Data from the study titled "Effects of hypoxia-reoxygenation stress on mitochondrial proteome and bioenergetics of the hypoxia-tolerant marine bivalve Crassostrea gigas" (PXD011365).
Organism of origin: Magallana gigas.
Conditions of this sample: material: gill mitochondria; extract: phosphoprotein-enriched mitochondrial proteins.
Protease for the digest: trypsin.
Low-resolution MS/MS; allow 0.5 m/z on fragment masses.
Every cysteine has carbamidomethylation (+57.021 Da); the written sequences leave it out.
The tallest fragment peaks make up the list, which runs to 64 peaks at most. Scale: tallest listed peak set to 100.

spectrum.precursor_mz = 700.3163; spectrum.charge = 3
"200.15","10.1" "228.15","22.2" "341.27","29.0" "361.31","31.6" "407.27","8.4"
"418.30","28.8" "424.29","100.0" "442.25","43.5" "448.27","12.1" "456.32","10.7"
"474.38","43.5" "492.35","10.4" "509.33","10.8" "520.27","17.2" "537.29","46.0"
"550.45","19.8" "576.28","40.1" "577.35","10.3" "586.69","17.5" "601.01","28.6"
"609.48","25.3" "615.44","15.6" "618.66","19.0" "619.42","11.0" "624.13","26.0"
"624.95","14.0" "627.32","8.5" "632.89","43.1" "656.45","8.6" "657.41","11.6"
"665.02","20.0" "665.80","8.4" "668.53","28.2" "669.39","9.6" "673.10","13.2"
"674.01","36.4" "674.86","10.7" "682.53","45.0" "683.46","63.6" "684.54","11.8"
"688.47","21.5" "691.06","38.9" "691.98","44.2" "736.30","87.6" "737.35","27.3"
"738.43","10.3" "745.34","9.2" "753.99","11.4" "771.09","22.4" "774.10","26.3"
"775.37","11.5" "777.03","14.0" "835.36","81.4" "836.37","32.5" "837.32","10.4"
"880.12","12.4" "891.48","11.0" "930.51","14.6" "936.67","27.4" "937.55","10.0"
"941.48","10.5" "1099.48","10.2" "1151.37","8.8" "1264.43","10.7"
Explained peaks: 448.27 = y4, 576.28 = y5, 736.30 = y6, 835.36 = y7, 418.30 = y7++, 657.41 = y17+++, 1151.37 = b10, 1264.43 = b11, 632.89 = b11++, 682.53 = b12++, 941.48 = b16++, 200.15 = y2-H2O, 930.51 = y8-H2O, 745.34 = b6-H2O, 577.35 = y5 13C, 737.35 = y6 13C, 836.37 = y7 13C
Call: EKNNNYSADDIVCQETAK
Certainty: 90%
Modified residues: only the fixed ones
Share of listed intensity explained: 32%
Backbone bonds with an ion: 7 of 17
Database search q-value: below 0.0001
Protein match: Mitochondria-eating protein C-terminal domain-containing protein (A0A8W8KSA7)
Location: 31-48
Taxon: Magallana gigas